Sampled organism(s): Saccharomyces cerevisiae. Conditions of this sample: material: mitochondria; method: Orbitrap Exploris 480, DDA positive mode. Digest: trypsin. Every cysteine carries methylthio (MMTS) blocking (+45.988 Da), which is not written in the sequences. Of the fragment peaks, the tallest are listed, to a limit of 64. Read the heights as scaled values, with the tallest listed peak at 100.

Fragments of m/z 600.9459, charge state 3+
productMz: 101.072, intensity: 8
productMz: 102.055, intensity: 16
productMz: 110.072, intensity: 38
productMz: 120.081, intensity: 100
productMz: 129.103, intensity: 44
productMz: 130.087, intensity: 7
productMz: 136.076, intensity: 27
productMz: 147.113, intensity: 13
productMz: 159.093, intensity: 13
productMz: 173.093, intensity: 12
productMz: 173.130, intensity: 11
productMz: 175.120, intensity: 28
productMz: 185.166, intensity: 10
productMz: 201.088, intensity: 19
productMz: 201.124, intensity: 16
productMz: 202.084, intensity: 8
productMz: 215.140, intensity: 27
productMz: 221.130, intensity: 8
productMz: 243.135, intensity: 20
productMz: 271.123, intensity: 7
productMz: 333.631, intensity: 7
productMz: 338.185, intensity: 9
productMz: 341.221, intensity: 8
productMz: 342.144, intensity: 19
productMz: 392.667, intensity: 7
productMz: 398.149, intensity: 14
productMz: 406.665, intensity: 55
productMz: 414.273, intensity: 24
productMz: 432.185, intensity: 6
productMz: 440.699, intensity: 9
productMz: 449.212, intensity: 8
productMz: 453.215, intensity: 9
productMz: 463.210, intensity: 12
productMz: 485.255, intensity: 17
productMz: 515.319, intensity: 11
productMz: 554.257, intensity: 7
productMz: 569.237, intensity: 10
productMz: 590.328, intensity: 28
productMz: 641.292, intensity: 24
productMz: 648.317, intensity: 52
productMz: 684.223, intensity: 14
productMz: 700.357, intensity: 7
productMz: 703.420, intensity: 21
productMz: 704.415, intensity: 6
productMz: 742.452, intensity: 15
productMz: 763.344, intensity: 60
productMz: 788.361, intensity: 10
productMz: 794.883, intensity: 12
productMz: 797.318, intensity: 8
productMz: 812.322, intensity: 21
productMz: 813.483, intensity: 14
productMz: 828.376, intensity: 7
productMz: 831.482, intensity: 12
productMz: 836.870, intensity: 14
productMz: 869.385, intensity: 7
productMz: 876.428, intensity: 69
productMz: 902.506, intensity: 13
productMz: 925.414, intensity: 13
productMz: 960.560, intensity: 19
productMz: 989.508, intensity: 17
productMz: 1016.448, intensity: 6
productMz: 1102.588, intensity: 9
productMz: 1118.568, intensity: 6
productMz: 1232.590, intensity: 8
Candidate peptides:
- KPGCHNEILDYFYR [0.99]
Modified residues: only the fixed ones
Calculated monoisotopic mass: 1799.8123 Da
Mass error: +2.0 ppm
Explained intensity: 56%
Cleavages seen: 10 of 13
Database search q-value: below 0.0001
Source protein: Phosphatidylglycerophosphatase GEP4, mitochondrial (GEP4, P38812)
Protein positions: 114-127
Protein's organism: Saccharomyces cerevisiae
Fragment annotation: 175.120 is y1 +R; 338.185 is y2 +Y; 485.255 is y3 +F; 243.135 is y3^2; 648.317 is y4 +Y; 763.344 is y5 +D; 876.428 is y6 +L; 989.508 is y7 +I; 1118.568 is y8 +E; 1232.590 is y9 +N; 836.870 is y13^2; 569.237 is b5; 342.144 is b6^2 +N; 812.322 is b7 +E; 406.665 is b7^2; 925.414 is b8 +I; 463.210 is b8^2; 333.631 is b6-NH3^2; 398.149 is b7-NH3^2; 684.223 is int. PGCHNE; 102.055 is immonium E; 110.072 is immonium H; 120.081 is immonium F; 136.076 is immonium Y